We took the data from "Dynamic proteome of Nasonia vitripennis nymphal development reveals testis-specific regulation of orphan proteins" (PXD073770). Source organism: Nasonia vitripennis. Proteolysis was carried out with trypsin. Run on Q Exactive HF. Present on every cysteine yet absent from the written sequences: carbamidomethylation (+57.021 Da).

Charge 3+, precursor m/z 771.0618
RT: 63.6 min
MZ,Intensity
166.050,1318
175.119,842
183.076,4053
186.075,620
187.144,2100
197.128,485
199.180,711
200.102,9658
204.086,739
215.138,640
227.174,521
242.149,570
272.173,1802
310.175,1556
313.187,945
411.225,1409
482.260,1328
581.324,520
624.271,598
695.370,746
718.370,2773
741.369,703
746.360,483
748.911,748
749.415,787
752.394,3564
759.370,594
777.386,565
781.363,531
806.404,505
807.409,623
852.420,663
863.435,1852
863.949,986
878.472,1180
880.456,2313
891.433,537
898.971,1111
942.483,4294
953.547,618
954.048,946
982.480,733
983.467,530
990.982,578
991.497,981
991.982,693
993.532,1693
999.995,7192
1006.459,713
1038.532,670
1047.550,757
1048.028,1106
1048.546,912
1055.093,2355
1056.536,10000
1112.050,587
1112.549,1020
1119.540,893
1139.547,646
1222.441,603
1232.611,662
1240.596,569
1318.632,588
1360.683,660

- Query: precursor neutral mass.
  2310.164 Da, the result of (m/z minus 1.00728) times 3.

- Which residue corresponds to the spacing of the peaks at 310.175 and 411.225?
  The spacing of 101.050 matches threonine (T), whose residue mass is 101.048.

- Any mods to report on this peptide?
  No, nothing to report.

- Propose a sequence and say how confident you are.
  * AQLDSANDRFSLLQGNVATYK (99%)

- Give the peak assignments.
  b2-NH3 = 183.076; internal LL-CO = 199.180; b2 = 200.102; internal LL = 227.174; internal QL = 242.149; y2 = 310.175; b3 = 313.187; y3 = 411.225; y4 = 482.260; y5 = 581.324; y6 = 695.370; y13 2+ = 748.911; y13 2+ iso1 = 749.415; y7 = 752.394; y15 2+ = 863.435; y8 = 880.456; y16 2+ = 898.971; y17 2+ = 942.483; y18-H2O 2+ = 990.982; y9 = 993.532; y18 2+ = 999.995; y19-NH3 2+ = 1048.028; y19 2+ = 1056.536; y20-NH3 2+ = 1112.050; y20-NH3 2+ iso1 = 1112.549; b12 = 1318.632

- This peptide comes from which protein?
  Nucleoprotein TPR (A0A7M7PX75), residues 723 to 743; number of other genes with the same peptide: 4.